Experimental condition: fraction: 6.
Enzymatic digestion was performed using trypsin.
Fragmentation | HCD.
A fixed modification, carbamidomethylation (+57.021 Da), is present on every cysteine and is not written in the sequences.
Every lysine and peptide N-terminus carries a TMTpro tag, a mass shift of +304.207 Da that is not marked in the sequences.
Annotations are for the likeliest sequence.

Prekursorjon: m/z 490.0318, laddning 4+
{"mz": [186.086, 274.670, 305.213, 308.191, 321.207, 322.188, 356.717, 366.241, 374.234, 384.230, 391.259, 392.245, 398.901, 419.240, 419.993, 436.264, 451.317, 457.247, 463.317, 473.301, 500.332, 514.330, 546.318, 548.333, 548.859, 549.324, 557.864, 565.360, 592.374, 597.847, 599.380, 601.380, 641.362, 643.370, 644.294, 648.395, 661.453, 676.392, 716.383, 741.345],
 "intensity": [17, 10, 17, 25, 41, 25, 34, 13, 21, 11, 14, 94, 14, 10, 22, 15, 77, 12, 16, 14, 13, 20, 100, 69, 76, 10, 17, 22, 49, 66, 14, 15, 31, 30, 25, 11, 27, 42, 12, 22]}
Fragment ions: {"451.317": "y(1) +K", "661.453": "y(3) +PL", "549.324": "y(6)++ +LRS[+79.9663]", "597.847": "y(7)++ +P", "398.901": "y(7)+++", "641.362": "y(8)++ +S", "392.245": "b(1) +S", "548.333": "b(3) +VG", "676.392": "b(4) +Q", "500.332": "y(6)-H3PO4++", "548.859": "y(7)-H3PO4++", "592.374": "y(8)-H3PO4++", "473.301": "b(2)-H2O", "463.317": "a(2)", "648.395": "a(4)", "186.086": "internal-GQ", "305.213": "intact tag"}
Possible sequences:
- SVGQSPLRS[+79.9663]PLK	0.95
Modifications: phosphorylation on S9; Elemental formula: C71[13C]14H148N19[15N]4O26P; Calculated monoisotopic mass: 1956.1055 Da; Precursor mass error: -3.8 ppm; Bonds covered: 7 of 11; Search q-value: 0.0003; Measured neutral mass: 1956.098 Da; Residues whose order the peaks leave open: V2-G3, L7-S9, P10-L11